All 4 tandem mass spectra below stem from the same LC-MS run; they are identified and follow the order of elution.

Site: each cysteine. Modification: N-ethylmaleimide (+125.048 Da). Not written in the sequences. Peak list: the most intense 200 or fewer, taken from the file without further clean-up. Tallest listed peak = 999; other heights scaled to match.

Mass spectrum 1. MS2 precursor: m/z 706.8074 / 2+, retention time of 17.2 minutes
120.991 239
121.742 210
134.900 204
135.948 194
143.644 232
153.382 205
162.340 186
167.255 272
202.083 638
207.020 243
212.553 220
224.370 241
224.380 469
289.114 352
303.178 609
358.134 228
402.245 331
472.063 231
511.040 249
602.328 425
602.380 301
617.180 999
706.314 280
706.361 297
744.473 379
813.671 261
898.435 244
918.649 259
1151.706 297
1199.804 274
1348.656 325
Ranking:
#1 NSSSSNSM(ox)AEVQR (fairly confident, 90%)
Annotated peaks: [(202.083, "b2"), (289.114, "b3"), (303.178, "y2"), (358.134, "b4-H2O"), (402.245, "y3"), (602.328, "y5")]

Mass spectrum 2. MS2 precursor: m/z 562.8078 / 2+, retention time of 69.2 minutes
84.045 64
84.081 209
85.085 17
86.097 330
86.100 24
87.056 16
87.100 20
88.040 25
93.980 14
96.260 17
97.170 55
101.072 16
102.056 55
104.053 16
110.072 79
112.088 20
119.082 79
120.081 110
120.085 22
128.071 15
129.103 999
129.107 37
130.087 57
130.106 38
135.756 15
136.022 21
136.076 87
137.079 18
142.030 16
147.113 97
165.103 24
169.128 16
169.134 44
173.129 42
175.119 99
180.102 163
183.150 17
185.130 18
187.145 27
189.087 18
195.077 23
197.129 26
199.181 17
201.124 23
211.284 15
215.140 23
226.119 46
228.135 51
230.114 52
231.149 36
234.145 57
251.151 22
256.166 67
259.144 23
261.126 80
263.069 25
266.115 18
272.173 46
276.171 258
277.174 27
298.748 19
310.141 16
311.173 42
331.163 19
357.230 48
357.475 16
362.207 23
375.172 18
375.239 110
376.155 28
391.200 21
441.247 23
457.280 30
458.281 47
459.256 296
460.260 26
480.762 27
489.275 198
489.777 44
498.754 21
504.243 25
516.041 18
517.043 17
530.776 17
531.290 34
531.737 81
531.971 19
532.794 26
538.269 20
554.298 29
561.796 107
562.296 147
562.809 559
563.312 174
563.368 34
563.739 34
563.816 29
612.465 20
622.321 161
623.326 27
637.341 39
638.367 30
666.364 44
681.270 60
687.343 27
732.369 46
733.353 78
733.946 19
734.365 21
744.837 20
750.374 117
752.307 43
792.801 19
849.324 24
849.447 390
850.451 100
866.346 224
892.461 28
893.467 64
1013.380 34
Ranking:
#1 FKVQYPQSK (confident, 99%)
Annotated peaks: [(84.045, "immonium Q-NH3"), (84.081, "immonium K-NH3"), (85.085, "immonium K-NH3 13C"), (101.072, "immonium Q"), (120.081, "immonium F"), (129.103, "y1-H2O"), (130.087, "y1-NH3"), (130.106, "y1-H2O 13C"), (136.076, "immonium Y"), (137.079, "immonium Y 13C"), (147.113, "y1"), (234.145, "y2"), (259.144, "b2-NH3"), (276.171, "b2"), (277.174, "b2 13C"), (357.230, "b3-H2O"), (362.207, "y3"), (375.239, "b3"), (391.200, "int. VQY"), (441.247, "y4-H2O"), (459.256, "y4"), (460.260, "y4 13C"), (480.762, "y8-NH3(2+)"), (489.275, "y8(2+)"), (489.777, "y8(2+) 13C"), (554.298, "precursor-NH3(2+)"), (562.809, "precursor(2+)"), (563.312, "precursor(2+) 13C"), (563.816, "precursor(2+) 13C2"), (622.321, "y5"), (623.326, "y5 13C"), (638.367, "a5"), (666.364, "b5"), (732.369, "y6-H2O"), (733.353, "y6-NH3"), (750.374, "y6"), (849.447, "y7"), (850.451, "y7 13C")]
Another precursor seems to contribute: LM(ox)NAYCDR, 2+, precursor 563.74. Ions: y1 175.119, b2 261.126, b3 375.172, y4 681.270, y5 752.307, y6 866.346, y7 1013.380

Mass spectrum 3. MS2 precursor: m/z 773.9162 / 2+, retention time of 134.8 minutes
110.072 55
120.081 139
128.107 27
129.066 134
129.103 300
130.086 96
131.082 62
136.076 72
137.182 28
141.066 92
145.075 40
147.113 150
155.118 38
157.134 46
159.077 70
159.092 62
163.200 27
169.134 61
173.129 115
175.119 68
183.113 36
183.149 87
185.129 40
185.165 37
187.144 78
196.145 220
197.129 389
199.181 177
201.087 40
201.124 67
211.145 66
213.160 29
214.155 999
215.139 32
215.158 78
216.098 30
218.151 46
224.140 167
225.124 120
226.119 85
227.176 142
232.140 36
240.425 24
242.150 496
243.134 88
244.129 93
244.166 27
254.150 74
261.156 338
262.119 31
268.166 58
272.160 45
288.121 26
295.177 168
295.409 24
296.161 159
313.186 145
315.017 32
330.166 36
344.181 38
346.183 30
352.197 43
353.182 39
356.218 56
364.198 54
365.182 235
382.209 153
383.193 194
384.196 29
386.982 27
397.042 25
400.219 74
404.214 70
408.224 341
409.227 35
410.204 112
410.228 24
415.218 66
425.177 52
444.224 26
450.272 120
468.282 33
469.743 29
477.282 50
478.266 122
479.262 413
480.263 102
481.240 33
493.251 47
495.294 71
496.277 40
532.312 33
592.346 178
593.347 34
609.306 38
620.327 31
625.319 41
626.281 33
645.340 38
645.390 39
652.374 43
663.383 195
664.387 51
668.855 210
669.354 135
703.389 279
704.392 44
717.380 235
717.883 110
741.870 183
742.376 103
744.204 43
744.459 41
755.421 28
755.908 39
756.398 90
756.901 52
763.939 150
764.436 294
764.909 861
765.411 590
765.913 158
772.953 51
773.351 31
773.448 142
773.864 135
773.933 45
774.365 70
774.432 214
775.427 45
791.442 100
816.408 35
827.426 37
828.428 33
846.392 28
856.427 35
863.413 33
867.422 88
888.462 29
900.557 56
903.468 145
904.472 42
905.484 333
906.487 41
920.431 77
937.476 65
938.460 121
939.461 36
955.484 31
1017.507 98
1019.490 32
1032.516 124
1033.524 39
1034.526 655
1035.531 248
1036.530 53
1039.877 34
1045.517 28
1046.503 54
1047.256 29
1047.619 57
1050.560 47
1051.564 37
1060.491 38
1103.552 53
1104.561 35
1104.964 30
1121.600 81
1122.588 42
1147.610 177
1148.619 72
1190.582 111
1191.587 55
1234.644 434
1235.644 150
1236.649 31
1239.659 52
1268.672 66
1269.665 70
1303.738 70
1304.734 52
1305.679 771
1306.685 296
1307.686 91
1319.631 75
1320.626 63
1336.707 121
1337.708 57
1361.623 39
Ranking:
#1 QIASIENQALAFNK (confident, 99%)
Annotated peaks: [(120.081, "immonium F"), (129.103, "y1-H2O"), (130.086, "y1-NH3"), (131.082, "int. AS-CO"), (141.066, "int. AS-H2O"), (147.113, "y1"), (157.134, "int. IA-CO"), (159.077, "int. AS"), (173.129, "int. SI-CO"), (183.113, "int. SI-H2O"), (185.129, "int. IA"), (201.124, "int. SI"), (214.155, "a2"), (215.139, "int. IE-CO"), (215.158, "a2 13C"), (224.140, "b2-H2O"), (225.124, "b2-NH3"), (242.150, "b2"), (243.134, "int. IE"), (244.129, "y2-NH3"), (254.150, "int. IAS-H2O"), (261.156, "y2"), (262.119, "int. FN"), (272.160, "int. IAS"), (295.177, "b3-H2O"), (296.161, "b3-NH3"), (313.186, "b3"), (330.166, "int. SIE"), (382.209, "b4-H2O"), (383.193, "b4-NH3"), (384.196, "b4-NH3 13C"), (400.219, "b4"), (408.224, "y3"), (409.227, "y3 13C"), (479.262, "y4"), (480.263, "y4 13C"), (495.294, "b5-H2O"), (496.277, "b5-NH3"), (592.346, "y5"), (593.347, "y5 13C"), (609.306, "y11-NH3(2+)"), (625.319, "b6-NH3"), (663.383, "y6"), (664.387, "y6 13C"), (764.909, "precursor-H2O(2+)"), (765.411, "precursor-H2O(2+) 13C"), (765.913, "precursor-H2O(2+) 13C2"), (791.442, "y7"), (867.422, "b8-NH3"), (888.462, "y8-NH3"), (905.484, "y8"), (906.487, "y8 13C"), (937.476, "b9-H2O"), (938.460, "b9-NH3"), (939.461, "b9-NH3 13C"), (955.484, "b9"), (1017.507, "y9-NH3"), (1034.526, "y9"), (1035.531, "y9 13C"), (1036.530, "y9 13C2"), (1050.560, "b10-H2O"), (1051.564, "b10-H2O 13C"), (1121.600, "b11-H2O"), (1122.588, "b11-NH3"), (1147.610, "y10"), (1148.619, "y10 13C"), (1234.644, "y11"), (1235.644, "y11 13C"), (1236.649, "y11 13C2"), (1268.672, "b12-H2O"), (1269.665, "b12-H2O 13C"), (1305.679, "y12"), (1306.685, "y12 13C"), (1307.686, "y12 13C2")]
Another precursor seems to contribute: QLGAGAFGVVLKGEAK, 2+, precursor 772.94. Ions: y2 218.151, y4 404.214, y5 532.312, b7 645.340, y6 645.390, y7 744.459, y9 900.557, y10 1047.619, y14 1303.738

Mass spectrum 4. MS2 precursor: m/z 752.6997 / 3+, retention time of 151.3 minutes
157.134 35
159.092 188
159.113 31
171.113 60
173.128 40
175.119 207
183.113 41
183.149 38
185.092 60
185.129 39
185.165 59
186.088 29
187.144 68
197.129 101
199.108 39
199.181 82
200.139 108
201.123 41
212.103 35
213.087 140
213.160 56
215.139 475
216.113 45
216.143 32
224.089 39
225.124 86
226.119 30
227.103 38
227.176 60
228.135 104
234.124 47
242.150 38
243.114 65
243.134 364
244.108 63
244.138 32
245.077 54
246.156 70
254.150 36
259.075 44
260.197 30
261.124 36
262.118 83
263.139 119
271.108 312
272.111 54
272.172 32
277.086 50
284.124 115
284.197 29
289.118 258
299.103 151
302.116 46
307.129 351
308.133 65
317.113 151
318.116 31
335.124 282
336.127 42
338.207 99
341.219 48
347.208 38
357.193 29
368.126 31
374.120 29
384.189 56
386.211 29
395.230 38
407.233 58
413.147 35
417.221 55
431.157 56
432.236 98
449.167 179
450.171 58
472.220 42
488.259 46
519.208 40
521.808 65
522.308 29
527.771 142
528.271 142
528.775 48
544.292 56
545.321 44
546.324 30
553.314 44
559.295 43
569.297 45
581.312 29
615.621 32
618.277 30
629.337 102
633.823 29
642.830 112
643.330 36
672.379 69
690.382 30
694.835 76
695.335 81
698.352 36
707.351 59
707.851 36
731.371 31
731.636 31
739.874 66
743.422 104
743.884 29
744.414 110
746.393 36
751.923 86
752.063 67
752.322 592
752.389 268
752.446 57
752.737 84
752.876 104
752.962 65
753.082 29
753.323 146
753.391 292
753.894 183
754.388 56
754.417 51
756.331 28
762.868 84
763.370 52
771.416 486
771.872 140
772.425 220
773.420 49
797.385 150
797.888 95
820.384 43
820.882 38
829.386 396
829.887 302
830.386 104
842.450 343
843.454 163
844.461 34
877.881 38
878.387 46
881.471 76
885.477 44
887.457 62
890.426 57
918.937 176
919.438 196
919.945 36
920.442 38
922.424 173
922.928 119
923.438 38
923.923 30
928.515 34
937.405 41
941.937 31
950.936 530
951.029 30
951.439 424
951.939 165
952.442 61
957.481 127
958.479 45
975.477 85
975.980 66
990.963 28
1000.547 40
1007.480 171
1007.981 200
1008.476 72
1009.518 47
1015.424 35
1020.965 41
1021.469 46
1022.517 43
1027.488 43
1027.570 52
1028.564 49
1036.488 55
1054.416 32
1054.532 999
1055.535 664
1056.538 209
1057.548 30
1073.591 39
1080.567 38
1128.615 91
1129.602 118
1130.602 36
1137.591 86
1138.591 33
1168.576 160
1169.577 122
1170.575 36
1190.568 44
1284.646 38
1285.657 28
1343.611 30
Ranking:
#1 ELLGWDEEFGAQHSLHM(ox)IK (confident, 99%)
Annotated peaks: [(159.092, "immonium W"), (215.139, "a2"), (216.143, "a2 13C"), (225.124, "b2-H2O"), (243.134, "b2"), (244.138, "b2 13C"), (260.197, "y2"), (284.197, "int. LLG"), (338.207, "b3-H2O"), (357.193, "int. LGW"), (374.120, "int. DEE"), (395.230, "b4-H2O"), (407.233, "y3"), (413.147, "int. WDE-H2O"), (431.157, "int. WDE"), (432.236, "y7-H2O(2+)"), (472.220, "int. LGWD"), (544.292, "y4"), (569.297, "y10(2+)"), (581.312, "b5-H2O"), (633.823, "y11-H2O(2+)"), (642.830, "y11(2+)"), (643.330, "y11(2+) 13C"), (698.352, "y12-H2O(2+)"), (707.351, "y12(2+)"), (707.851, "y12(2+) 13C"), (739.874, "y13-CH4SO(2+)"), (744.414, "y6"), (762.868, "y13-H2O(2+)"), (763.370, "y13-H2O(2+) 13C"), (771.872, "y13(2+)"), (797.385, "y14-CH4SO(2+)"), (797.888, "y14-CH4SO(2+) 13C"), (820.384, "y14-H2O(2+)"), (820.882, "y14-H2O(2+) 13C"), (829.386, "y14(2+)"), (829.887, "y14(2+) 13C"), (830.386, "y14(2+) 13C2"), (881.471, "y7"), (890.426, "y15-CH4SO(2+)"), (918.937, "y16-CH4SO(2+)"), (919.438, "y16-CH4SO(2+) 13C"), (919.945, "y16-CH4SO(2+) 13C2"), (920.442, "y16-CH4SO(2+) 13C3"), (922.424, "y15(2+)"), (922.928, "y15(2+) 13C"), (923.438, "y15(2+) 13C2"), (941.937, "y16-H2O(2+)"), (950.936, "y16(2+)"), (951.439, "y16(2+) 13C"), (951.939, "y16(2+) 13C2"), (952.442, "y16(2+) 13C3"), (975.477, "y17-CH4SO(2+)"), (975.980, "y17-CH4SO(2+) 13C"), (1007.480, "y17(2+)"), (1007.981, "y17(2+) 13C"), (1008.476, "y17(2+) 13C2"), (1009.518, "y8"), (1073.591, "y10-CH4SO"), (1080.567, "y9"), (1137.591, "y10"), (1138.591, "y10 13C"), (1284.646, "y11"), (1285.657, "y11 13C")]

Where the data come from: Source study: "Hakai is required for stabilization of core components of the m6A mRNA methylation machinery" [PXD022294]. The biological source of the sample is Drosophila melanogaster. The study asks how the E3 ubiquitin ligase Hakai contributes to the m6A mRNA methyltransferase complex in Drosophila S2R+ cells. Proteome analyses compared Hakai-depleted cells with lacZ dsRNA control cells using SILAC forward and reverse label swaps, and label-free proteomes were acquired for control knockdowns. The sample: strain: S2R+; material: cells; genotype: control knockdown (lacZ dsRNA). The digest was prepared with trypsin. The spectra come from Q Exactive Plus, and fragmentation was by HCD.